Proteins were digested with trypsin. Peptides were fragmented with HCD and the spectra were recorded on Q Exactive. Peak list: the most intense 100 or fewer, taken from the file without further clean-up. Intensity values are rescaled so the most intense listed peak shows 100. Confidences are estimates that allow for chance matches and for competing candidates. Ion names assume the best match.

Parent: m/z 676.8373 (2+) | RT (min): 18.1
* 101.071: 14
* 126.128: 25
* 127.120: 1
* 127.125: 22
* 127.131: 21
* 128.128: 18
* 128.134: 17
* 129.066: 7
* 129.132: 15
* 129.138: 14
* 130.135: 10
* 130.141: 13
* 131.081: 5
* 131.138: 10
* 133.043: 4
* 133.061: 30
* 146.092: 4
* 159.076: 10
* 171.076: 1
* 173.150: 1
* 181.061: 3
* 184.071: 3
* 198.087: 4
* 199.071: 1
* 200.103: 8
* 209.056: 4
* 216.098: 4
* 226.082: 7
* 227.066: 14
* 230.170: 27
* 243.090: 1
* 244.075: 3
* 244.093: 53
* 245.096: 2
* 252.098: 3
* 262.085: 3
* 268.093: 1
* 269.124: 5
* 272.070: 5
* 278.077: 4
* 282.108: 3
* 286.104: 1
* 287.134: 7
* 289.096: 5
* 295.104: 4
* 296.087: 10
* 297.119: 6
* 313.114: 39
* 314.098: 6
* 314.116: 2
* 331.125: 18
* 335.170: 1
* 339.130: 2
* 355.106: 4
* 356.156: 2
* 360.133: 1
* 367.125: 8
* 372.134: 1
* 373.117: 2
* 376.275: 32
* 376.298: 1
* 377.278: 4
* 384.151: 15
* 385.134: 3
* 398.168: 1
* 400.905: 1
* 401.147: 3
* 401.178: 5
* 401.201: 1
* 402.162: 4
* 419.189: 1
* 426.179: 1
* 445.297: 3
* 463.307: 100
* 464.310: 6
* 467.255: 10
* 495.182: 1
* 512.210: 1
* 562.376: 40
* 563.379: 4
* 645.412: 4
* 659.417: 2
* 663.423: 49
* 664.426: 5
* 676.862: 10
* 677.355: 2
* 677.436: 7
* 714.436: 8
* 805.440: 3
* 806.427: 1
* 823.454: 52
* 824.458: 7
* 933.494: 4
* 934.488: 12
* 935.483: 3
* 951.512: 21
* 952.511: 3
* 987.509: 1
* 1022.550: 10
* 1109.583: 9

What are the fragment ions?
m/z 463.31: y2
m/z 244.09: b2
m/z 823.45: y5
m/z 663.42: y4
m/z 562.38: y3
m/z 313.11: b3-H2O
m/z 376.28: y1
m/z 230.17: whole tag
m/z 126.13: tag reporter
m/z 127.13: tag reporter
m/z 127.13: tag reporter
m/z 951.51: y6
m/z 331.13: b3
m/z 128.13: tag reporter
m/z 128.13: tag reporter
m/z 129.13: tag reporter
m/z 384.15: b4-H2O
m/z 101.07: immonium Q
m/z 129.14: tag reporter
m/z 227.07: b2-NH3
m/z 130.14: tag reporter
m/z 934.49: y6-NH3
m/z 1022.55: y7
m/z 130.14: tag reporter
m/z 159.08: internal SA
m/z 131.14: tag reporter
m/z 467.26: y6-H2O^2
m/z 1109.58: y8
m/z 200.10: internal AQ
m/z 226.08: b2-H2O
m/z 287.13: internal QSA
m/z 824.46: y5+i
m/z 464.31: y2+i
m/z 314.10: b3-NH3
m/z 289.10: internal QC[Carbamidomethyl]
m/z 269.12: internal QSA-H2O
m/z 131.08: internal SA-CO
m/z 664.43: y4+i
m/z 216.10: a2
m/z 563.38: y3+i
m/z 645.41: y4-H2O
m/z 377.28: y1+i
m/z 133.04: immonium C(cam)
m/z 933.49: y6-H2O
m/z 402.16: b4
m/z 952.51: y6+i
m/z 244.08: internal C[Carbamidomethyl]T-H2O
m/z 805.44: y5-H2O
m/z 262.09: internal C[Carbamidomethyl]T
m/z 385.13: b4-NH3
m/z 445.30: y2-H2O
m/z 935.48: y6-NH3+i
m/z 314.12: b3-H2O+i
m/z 245.10: b2+i
m/z 806.43: y5-NH3
m/z 360.13: internal AQC[Carbamidomethyl]
m/z 512.21: b5-H2O
m/z 127.12: tag reporter

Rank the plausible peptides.
DQSAQC[Carbamidomethyl]TVSK[TMT6plex] [99%]

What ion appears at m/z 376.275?
mz=376.275; ion=y1; description=the last residue (K), charge 1+

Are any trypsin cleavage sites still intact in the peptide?
No, none.

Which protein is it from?
E3 ubiquitin-protein ligase HUWE1 (Huwe1, P51593), residues 2793 to 2802; it is shared, with other genes numbering 1.